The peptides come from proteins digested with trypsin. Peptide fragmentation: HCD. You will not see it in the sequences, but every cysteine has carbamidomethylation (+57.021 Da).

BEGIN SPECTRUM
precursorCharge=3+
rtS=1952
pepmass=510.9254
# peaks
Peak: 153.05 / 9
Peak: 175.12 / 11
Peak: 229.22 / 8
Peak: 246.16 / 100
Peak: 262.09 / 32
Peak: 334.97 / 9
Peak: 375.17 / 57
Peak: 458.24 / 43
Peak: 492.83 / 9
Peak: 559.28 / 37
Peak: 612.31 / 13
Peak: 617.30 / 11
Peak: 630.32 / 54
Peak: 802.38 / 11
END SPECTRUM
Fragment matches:
mz,ion
246.16,y2
375.17,b3
630.32,y6
458.24,y4
559.28,y5
262.09,b2
612.31,y6-18
175.12,y1
802.38,b7
617.30,b5
Putative peptide: M[Oxidation]NIIEANVATPDAR, probability 99%
Modifications: oxidation on M1 | Chemical formula: C63H107N19O23S | Matched intensity: 91% | Bond coverage: 9 of 13 | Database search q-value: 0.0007 | Measured neutral mass: 1529.754 Da